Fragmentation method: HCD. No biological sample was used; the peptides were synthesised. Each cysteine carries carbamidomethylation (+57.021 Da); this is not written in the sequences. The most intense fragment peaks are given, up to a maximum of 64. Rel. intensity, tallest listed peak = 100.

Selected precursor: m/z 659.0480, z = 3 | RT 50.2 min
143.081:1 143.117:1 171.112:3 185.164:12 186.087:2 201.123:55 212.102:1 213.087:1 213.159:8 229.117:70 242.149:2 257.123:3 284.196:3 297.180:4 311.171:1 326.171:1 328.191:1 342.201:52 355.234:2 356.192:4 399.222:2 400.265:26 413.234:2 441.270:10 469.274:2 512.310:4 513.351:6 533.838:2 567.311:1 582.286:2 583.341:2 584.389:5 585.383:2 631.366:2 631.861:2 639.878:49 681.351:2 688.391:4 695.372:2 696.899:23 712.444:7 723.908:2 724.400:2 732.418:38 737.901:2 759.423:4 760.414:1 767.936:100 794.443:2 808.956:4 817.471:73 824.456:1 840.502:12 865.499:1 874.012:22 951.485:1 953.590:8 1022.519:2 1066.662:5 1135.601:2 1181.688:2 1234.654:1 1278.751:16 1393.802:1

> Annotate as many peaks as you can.
internal AA	143.08
internal VA-CO	143.12
internal VA	171.11
internal LV-CO	185.16
internal AN	186.09
a2	201.12
internal NP	212.10
internal PD	213.09
internal LV	213.16
b2	229.12
internal LQ	242.15
internal QQ	257.12
internal LVA	284.20
internal PDL	326.17
b3	342.20
internal LLQ	355.23
internal VAAN	356.19
y3	400.27
b4	441.27
b5	512.31
y4	513.35
y9²⁺	533.84
internal PDLLQ	567.31
b6	583.34
y5	584.39
y11-NH3²⁺	631.37
y11²⁺	639.88
y12-NH3²⁺	688.39
internal PDLLQQ	695.37
y12²⁺	696.90
y6	712.44
y13-NH3²⁺	723.91
y13²⁺	732.42
y14-NH3²⁺	759.42
y14²⁺	767.94
b8	794.44
y15-NH3²⁺	808.96
y15²⁺	817.47
y7	840.50
y16-NH3²⁺	865.50
y16²⁺	874.01
y8	953.59
y9	1066.66
y10	1181.69
y11	1278.75

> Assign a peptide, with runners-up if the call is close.
DLLVAANPDLLQQALPRK [very high]